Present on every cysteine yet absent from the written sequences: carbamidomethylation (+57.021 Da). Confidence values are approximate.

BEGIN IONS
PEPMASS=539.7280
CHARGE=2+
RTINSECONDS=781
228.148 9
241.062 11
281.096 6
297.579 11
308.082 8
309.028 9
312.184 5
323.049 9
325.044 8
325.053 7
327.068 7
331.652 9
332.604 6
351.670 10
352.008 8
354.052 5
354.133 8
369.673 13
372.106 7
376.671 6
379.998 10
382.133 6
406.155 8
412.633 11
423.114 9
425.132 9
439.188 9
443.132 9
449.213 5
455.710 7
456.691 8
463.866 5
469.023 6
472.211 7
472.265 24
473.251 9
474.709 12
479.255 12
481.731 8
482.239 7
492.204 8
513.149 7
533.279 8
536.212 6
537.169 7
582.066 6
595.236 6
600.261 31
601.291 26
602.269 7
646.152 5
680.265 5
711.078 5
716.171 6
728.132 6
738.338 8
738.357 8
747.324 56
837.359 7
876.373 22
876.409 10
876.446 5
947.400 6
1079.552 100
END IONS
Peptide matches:
1. MAEFGACHR | 99%
Mods: only the fixed ones
Formula: C44H67N15O13S2
Error: -6.5 ppm
Bond coverage: 6 of 8
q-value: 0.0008
Organism: Caulobacter vibrioides
Measured neutral mass: 1077.441 Da
Assigned peaks:
472.211  y3
536.212  b5
600.261  y5
747.324  y6
876.373  y7
947.400  y8

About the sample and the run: Taxon: Caulobacter vibrioides NA1000. The sample: strain: NA1000; medium: PYE. The peptides result from digestion with trypsin. Data acquired on timsTOF Pro.